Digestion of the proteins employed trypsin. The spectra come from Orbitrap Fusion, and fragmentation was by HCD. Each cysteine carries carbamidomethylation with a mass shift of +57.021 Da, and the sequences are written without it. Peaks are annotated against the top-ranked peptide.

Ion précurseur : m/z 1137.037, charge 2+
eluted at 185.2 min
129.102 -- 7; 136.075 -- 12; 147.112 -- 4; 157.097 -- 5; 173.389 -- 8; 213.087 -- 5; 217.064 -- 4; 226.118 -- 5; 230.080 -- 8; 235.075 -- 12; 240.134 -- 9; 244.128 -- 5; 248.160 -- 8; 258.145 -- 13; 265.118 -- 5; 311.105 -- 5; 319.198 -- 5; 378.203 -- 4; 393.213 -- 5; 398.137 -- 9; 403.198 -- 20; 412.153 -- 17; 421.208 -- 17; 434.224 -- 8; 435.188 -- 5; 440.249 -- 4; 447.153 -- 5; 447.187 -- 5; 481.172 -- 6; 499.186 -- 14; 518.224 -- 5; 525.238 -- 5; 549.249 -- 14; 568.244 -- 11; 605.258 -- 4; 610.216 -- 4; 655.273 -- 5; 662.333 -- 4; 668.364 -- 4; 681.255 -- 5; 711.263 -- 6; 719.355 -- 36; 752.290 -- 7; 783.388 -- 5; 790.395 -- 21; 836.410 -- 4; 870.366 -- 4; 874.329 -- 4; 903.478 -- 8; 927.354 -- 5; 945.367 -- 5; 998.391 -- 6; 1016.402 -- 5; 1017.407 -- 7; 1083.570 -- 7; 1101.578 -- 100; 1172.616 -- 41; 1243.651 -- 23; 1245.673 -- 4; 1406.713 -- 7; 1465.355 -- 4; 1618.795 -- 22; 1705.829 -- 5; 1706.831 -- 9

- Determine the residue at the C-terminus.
  K, lysine.

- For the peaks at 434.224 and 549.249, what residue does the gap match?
  It works out to 115.025, which fits aspartate (D) (residue mass 115.027).

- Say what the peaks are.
  a(1) = 129.102 | imm. Y = 136.075 | y(1) = 147.112 | b(1) = 157.097 | internal-PD = 213.087 | internal-M[+15.9949]S-H2O = 217.064 | internal-M[+15.9949]S = 235.075 | b(2)-H2O = 240.134 | y(2) = 248.160 | b(2) = 258.145 | internal-TY = 265.118 | internal-YM[+15.9949] = 311.105 | y(3) = 319.198 | a(3) = 393.213 | internal-YM[+15.9949]S = 398.137 | b(3)-H2O = 403.198 | internal-TYM[+15.9949] = 412.153 | b(3) = 421.208 | y(4) = 434.224 | internal-PTLAG = 440.249 | internal-M[+15.9949]SPD = 447.153 | internal-PDYA = 447.187 | internal-TYM[+15.9949]S = 499.186 | internal-PDYAA = 518.224 | y(5) = 549.249 | b(4) = 568.244 | b(5) = 655.273 | y(6) = 662.333 | y(7) = 719.355 | y(8) = 790.395 | y(9) = 903.478 | y(11)-H2O = 1083.570 | y(11) = 1101.578 | y(12) = 1172.616 | y(13) = 1243.651 | y(14) = 1406.713 | y(16) = 1618.795 | y(17) = 1705.829 | y(17) isotope = 1706.831

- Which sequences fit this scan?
  [+43.0058]-ITYM[+15.9949]SPDYAAPTLAGLDDATK - high, 85%